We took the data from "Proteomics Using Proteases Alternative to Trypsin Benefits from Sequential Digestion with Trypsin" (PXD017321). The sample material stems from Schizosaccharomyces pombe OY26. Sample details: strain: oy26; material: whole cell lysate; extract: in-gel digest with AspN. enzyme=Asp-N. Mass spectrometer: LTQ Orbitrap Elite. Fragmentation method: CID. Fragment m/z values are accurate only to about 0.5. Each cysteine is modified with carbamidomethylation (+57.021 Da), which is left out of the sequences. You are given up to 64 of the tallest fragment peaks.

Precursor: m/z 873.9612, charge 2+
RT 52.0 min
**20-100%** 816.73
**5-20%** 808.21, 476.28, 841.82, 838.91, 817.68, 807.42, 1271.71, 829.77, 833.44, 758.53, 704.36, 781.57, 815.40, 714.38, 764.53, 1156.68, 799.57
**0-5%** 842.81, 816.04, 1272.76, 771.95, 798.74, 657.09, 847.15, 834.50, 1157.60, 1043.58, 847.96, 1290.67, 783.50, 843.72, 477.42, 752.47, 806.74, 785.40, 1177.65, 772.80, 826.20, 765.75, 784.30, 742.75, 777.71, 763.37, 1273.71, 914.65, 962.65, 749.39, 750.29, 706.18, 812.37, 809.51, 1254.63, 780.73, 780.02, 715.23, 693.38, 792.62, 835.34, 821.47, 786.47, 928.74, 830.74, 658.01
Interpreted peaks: 476.28 y4 | 704.36 y6 +ID | 833.44 y7 +E | 1177.65 y10 +SKE | 1290.67 y11 +L | 816.73 y14++ +KGR | 785.40 b7 | 914.65 b8 +E | 1043.58 b9 +E | 1156.68 b10 +I | 1271.71 b11 +D | 815.40 y7-H2O | 807.42 y14-H2O++ | 1254.63 b11-NH3 | 477.42 y4 iso1 | 834.50 y7 iso1 | 1157.60 b10 iso1
Assignment: DKGRLSKEEIDRMVA (high, 99%)
Modifications: none
Elemental formula: C72H127N23O25S
Share of listed intensity explained: 50%
Backbone bonds with an ion: 8 of 14
Protein: Probable heat shock protein ssa2 (ssa2, O59855)
Taxon: Schizosaccharomyces pombe
Neutral mass: 1745.908 Da
Cleavage: one end was not made by the enzyme